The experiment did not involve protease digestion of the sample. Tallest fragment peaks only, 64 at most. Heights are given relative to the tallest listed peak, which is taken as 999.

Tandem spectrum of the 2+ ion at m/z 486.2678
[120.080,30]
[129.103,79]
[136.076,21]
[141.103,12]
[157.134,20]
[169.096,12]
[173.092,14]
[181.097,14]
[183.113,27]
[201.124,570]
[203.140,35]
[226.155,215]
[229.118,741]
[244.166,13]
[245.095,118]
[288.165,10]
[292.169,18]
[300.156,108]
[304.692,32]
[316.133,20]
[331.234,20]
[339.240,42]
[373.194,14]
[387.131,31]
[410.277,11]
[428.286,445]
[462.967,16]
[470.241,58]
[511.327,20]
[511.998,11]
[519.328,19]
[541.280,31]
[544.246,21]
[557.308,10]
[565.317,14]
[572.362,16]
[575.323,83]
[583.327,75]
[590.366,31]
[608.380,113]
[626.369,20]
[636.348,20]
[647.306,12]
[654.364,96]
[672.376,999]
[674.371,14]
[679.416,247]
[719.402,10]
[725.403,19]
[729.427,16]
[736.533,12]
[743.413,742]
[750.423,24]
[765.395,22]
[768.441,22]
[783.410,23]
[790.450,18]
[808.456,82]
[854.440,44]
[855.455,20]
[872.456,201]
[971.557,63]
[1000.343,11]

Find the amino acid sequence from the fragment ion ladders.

The precursor, m/z 486.2678 with charge state 2+, has neutral mass 970.521 Da.

Take water plus a proton (19.018) as the start and read the y series from the C-terminus:
y2 203.140: +184.122 = a gap consistent with A + L/I
y3 331.234: +128.094 = K
y4 428.286: +97.052 = P
y5 575.323: +147.037 = M(+15.99)
y6 672.376: +97.053 = P
y7 743.413: +71.037 = A
y8 872.456: +129.043 = E
Difference between MH+ and the last y ion: 99.07 = V

Start at 1.007 (a proton) and follow the b series from the N-terminus:
b2 229.118: +228.111 = a gap consistent with D + L/I, or E + V, or M + P
b3 300.156: +71.038 = A
b5 544.246: +244.090 = a gap consistent with M(+15.99) + P

The steps fix VEAPM(+15.99)PK[184.122], where a mass stands for residues that they leave open.

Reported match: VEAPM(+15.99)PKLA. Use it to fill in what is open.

LA accounts for the 184.122 gap (calc. 184.121).
Whole peptide: calculated 970.516 Da, measured 970.521.

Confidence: confident
Matched peaks:
mz,ion
203.140,y2
331.234,y3
428.286,y4
575.323,y5
288.165,y5^2
672.376,y6
743.413,y7
872.456,y8
229.118,b2
300.156,b3
544.246,b5
410.277,y4-H2O
511.327,y5-CH4SO
608.380,y6-CH4SO
679.416,y7-CH4SO
808.456,y8-CH4SO
854.440,y8-H2O
201.124,a2
141.103,internal AP-CO
169.096,internal AP
226.155,internal PK
245.095,internal PM(+15.99)
316.133,internal APM(+15.99)
339.240,internal PKL
373.194,internal M(+15.99)PK
470.241,internal PM(+15.99)PK
583.327,internal PM(+15.99)PKL